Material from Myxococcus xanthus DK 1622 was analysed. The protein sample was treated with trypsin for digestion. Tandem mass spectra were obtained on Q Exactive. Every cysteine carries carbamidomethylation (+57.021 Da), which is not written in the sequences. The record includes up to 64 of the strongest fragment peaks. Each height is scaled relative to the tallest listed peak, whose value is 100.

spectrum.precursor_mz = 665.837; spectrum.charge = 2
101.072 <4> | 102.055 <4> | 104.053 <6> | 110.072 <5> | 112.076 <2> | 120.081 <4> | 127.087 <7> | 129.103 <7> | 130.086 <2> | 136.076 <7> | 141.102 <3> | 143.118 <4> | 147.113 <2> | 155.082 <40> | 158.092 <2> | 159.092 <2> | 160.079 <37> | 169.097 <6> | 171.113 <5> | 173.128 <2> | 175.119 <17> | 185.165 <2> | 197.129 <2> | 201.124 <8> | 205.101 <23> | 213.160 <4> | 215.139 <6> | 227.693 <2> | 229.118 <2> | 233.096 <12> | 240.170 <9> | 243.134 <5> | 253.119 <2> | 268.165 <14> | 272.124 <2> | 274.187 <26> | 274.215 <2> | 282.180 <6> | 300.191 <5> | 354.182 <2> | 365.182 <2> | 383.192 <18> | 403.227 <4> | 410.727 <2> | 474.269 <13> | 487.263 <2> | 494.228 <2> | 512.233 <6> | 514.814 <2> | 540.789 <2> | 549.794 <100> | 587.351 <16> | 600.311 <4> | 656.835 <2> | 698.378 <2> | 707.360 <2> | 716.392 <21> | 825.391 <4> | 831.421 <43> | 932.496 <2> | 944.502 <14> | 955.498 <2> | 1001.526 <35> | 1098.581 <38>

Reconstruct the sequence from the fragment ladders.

For precursor m/z 665.837 and charge 2+: neutral mass 1329.659 Da.

Here is the y series, read from the C-terminus and starting from water plus a proton (19.018):
y1 175.119: +156.101 = R
y2 274.187: +99.068 = V
y3 403.227: +129.040 = E
y4 474.269: +71.042 = A
y5 587.351: +113.082 = L/I
y6 716.392: +129.041 = E
y7 831.421: +115.029 = D
y8 944.502: +113.081 = L/I
y9 1001.526: +57.024 = G
y10 1098.581: +97.055 = P
Last y ion to MH+: 232.09 = a gap consistent with M + T

What the steps support is [232.09]PGLDELAEVR; they leave the rest open. Mass does not tell L from I, so L stands for either.

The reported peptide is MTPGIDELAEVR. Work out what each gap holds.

MT weighs 232.088, for the gap of 232.09.
Calculated mass 1329.660 Da; observed 1329.659 Da.

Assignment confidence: almost certain
Peak annotations: 102.055 [immonium E], 104.053 [immonium M], 127.087 [internal PG-CO], 143.118 [internal GI-CO], 155.082 [internal PG], 158.092 [y1-NH3], 171.113 [internal GI], 175.119 [y1], 201.124 [internal ID-CO], 205.101 [a2], 215.139 [internal EL-CO], 229.118 [internal ID], 233.096 [b2], 243.134 [internal EL], 268.165 [internal PGI], 274.187 [y2], 383.192 [internal PGID], 403.227 [y3], 474.269 [y4], 512.233 [internal PGIDE], 540.789 [y10-H2O 2+], 549.794 [y10 2+], 587.351 [y5], 600.311 [y11 2+], 656.835 [precursor-H2O 2+], 698.378 [y6-H2O], 716.392 [y6], 831.421 [y7], 944.502 [y8], 1001.526 [y9], 1098.581 [y10]